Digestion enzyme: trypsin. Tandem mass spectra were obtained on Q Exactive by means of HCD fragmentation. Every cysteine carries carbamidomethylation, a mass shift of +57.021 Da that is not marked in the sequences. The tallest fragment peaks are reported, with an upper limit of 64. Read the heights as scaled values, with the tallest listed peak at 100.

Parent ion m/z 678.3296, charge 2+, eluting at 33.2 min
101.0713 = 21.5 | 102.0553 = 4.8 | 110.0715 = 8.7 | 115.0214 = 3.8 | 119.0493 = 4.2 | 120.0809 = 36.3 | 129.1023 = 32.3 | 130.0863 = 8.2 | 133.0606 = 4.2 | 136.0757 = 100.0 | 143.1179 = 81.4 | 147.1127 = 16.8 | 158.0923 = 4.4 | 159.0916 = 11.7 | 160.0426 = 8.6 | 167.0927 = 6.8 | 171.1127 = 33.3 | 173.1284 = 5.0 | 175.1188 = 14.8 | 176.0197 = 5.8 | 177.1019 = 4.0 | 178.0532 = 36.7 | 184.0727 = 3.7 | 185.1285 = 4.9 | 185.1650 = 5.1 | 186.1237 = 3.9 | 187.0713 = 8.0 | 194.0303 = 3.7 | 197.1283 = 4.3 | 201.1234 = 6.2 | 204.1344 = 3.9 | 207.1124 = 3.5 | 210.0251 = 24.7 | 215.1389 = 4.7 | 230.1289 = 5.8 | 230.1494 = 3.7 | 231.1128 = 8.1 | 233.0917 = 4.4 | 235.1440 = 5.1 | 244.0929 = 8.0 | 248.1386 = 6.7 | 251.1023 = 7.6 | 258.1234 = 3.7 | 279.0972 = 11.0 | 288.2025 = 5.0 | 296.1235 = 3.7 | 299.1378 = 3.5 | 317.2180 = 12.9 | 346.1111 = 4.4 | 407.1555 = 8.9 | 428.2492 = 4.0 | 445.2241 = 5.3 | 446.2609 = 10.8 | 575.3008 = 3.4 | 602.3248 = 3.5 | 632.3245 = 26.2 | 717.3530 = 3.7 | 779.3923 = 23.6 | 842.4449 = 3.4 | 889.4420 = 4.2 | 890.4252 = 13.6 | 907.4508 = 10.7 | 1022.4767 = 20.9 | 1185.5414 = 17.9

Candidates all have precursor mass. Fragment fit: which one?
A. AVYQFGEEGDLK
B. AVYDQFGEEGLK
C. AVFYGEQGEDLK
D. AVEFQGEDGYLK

Choose B, AVYDQFGEEGLK.

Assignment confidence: 99%
Peak identities:
136.08 immonium Y
143.12 a2
120.08 immonium F
171.11 b2
129.10 y1-H2O
632.32 y6
779.39 y7
101.07 immonium Q
1022.48 y9
1185.54 y10
147.11 y1
890.43 y8-NH3
317.22 y3
279.10 int. YD
446.26 y4
907.45 y8
407.16 int. YDQ
130.09 y1-NH3
244.09 int. DQ
187.07 int. GE
251.10 int. YD-CO
445.22 y8-H2O^2+
102.06 immonium E
889.44 y8-H2O
428.25 y4-H2O
575.30 y5